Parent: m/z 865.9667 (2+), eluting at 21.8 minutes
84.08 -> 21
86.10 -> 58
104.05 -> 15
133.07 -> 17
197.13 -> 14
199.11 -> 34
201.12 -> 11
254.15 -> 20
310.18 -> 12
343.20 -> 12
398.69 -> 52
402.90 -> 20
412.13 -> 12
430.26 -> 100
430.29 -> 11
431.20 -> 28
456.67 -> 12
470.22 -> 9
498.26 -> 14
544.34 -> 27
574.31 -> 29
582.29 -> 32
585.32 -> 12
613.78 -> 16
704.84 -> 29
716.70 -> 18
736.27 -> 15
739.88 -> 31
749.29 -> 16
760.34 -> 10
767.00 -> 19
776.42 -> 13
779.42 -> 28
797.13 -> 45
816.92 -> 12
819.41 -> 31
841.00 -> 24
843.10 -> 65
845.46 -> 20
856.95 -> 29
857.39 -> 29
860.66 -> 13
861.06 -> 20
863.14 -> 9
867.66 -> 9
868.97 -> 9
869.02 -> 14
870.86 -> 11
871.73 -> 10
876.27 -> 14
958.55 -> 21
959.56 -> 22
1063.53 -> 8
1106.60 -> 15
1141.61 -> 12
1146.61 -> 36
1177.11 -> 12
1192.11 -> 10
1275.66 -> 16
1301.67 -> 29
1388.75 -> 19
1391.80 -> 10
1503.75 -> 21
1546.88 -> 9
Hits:
1. VKDLEGMISSQIPSVK [probable]
Modifications: none
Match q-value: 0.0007
Source protein: Transmembrane and coiled-coil domains 2 (TMCO2, A0A3Q2IA66)
Protein's organism: Equus caballus
Neutral mass: 1729.919 Da
Annotated peaks:
  430.26 y4
  86.10 immonium L/I
  1146.61 y11
  1301.67 b12
  856.95 precursor-18^2+
  958.55 y9
  84.08 immonium K-17
  1503.75 y14
  845.46 y8
  1388.75 y13
  1275.66 y12
  343.20 b3
  585.32 b5

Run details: The sample is from Equus caballus. Recorded for this sample: material: spermatozoa; method: reversed-phase UHPLC, positive ESI, Q-TOF, auto MS/MS, label-free. The protein sample was treated with trypsin for digestion. Fragmentation = CID.